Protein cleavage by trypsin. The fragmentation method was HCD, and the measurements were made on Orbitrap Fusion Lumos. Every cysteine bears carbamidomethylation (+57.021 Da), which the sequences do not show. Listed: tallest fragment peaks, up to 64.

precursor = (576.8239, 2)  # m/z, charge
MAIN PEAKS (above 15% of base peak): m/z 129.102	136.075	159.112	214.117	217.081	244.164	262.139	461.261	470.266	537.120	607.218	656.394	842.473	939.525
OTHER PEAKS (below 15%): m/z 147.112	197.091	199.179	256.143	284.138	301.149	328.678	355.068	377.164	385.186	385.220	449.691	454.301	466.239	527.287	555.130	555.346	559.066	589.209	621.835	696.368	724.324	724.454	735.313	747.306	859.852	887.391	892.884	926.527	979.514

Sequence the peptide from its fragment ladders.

The 2+ precursor ion, m/z 576.8239, has neutral mass 1151.633 Da.

The y series goes from the C-terminus, and its starting value is water plus a proton (19.018):
y1 147.112: +128.094 = K
y2 244.164: +97.052 = P
y4 454.301: +210.137 = a gap that could be L/I + P
y5 555.346: +101.045 = T
y6 656.394: +101.048 = T
y7 842.473: +186.079 = W
y8 939.525: +97.052 = P
Beyond the last y ion, up to the whole peptide (MH+): 213.12 = a gap that could be G + R, or N + V

These singly charged ions give only part of the sequence: <gap 213.12>PWTT<gap 210.137>PK.

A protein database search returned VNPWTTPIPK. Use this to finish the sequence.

VN weighs 213.111, for the gap of 213.12.
PI weighs 210.137, for the gap of 210.137.
The peptide's calculated mass is 1151.634 Da.

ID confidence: 99%
Fragment matches: {"129.102": "y1-H2O", "147.112": "y1", "197.091": "b2-NH3", "214.117": "b2", "244.164": "y2", "256.143": "internal-PW-CO", "284.138": "internal-PW", "385.186": "internal-PWT", "454.301": "y4", "461.261": "y8-H2O 2+", "470.266": "y8 2+", "527.287": "y9 2+", "555.346": "y5", "656.394": "y6", "696.368": "internal-PWTTPI", "842.473": "y7", "939.525": "y8"}